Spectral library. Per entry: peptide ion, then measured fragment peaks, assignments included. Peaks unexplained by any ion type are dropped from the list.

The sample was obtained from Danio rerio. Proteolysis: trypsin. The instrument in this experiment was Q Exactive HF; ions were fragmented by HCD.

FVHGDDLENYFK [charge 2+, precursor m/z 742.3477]
619.278 100 y10^2+, 1100.494 39 y9, 384.203 22 b3, 294.180 13 y2, 219.149 11 a2, 147.113 11 y1, 1238.552 10 y10 iso1, 668.810 9 y11^2+, 813.416 8 y6, 1237.544 8 y10,
250.119 7 internal NY-28, 1043.461 7 y8, 1190.502 7 b10, 366.191 6 b3-18, 1027.452 6 b9, 913.406 6 b8, 195.087 5 internal HG, 571.278 5 y4, 610.767 5 y10-17^2+, 733.334 5 precursor-18^2+,
928.432 4 y7, 278.115 4 internal NY, 671.275 3 b6
Certainty: 0.99

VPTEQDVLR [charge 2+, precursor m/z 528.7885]
479.254 100 y8^2+, 860.448 58 y7, 759.400 30 y6, 630.358 19 y5, 957.502 18 y8, 169.134 11 a2, 197.130 11 b2, 502.301 9 y4, 199.108 9 internal PT, 387.272 8 y3,
175.119 8 y1, 171.113 7 internal PT-28, 470.252 6 y8-18^2+, 741.392 4 y6-18, 288.204 4 y2, 670.306 3 b6, 842.444 3 y7-18, 181.098 2 internal PT-18, 421.725 2 y7-18^2+, 231.099 2 internal TE
Certainty: 0.99

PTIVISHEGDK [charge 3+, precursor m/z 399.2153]
187.144 100 internal TI-28, 785.378 83 y7, 672.294 70 y6, 884.446 68 y8, 185.165 54 internal IV-28, 215.139 47 internal TI, 171.113 47 a2, 199.108 30 b2, 448.203 26 y4, 442.728 25 y8^2+,
213.159 24 internal IV, 585.264 23 y5, 312.192 18 b3, 411.261 16 b4, 181.097 16 b2-18, 147.113 16 y1, 393.194 16 y7^2+, 319.161 13 y3, 430.191 13 y4-18, 293.134 13 y5^2+,
314.208 13 internal TIV, 294.182 12 b3-18, 439.159 10 internal HEGD, 767.369 9 y7-18, 225.098 9 internal SH, 499.269 9 y9^2+, 197.129 8 internal TI-18, 866.443 8 y8-18, 354.141 8 internal SHE, 201.124 7 internal IS,
467.225 7 internal ISHE, 383.265 7 a4, 267.109 7 internal HE, 549.795 7 y10^2+, 654.278 6 y6-18, 336.651 6 y6^2+, 437.250 4 internal VISH, 567.255 4 y5-18, 338.183 3 internal ISH, 365.717 3 b7-18^2+,
384.186 3 y7-18^2+, 374.721 3 b7^2+, 262.137 3 y2, 525.266 3 b10^2+, 524.349 2 b5
Certainty: 0.99

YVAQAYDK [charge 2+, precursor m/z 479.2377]
235.144 100 a2, 695.335 84 y6, 263.139 18 b2, 271.139 15 internal AQA, 496.237 14 y4, 425.205 14 y3, 794.402 12 y7, 200.103 12 internal AQ, 624.289 8 y5
Certainty: 0.99

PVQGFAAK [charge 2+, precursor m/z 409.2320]
169.133 100 a2, 621.334 54 y6, 720.404 44 y7, 604.310 38 y6-17, 197.128 34 b2, 493.276 27 y5, 147.113 16 y1, 218.150 14 y2, 289.186 10 y3, 325.187 9 b3,
276.134 8 internal GFA, 333.156 6 internal QGF, 436.255 4 y4, 529.278 4 b5, 404.190 4 internal QGFA, 347.174 3 internal GFAA, 200.140 3 y2-18, 501.280 3 a5
Certainty: 0.99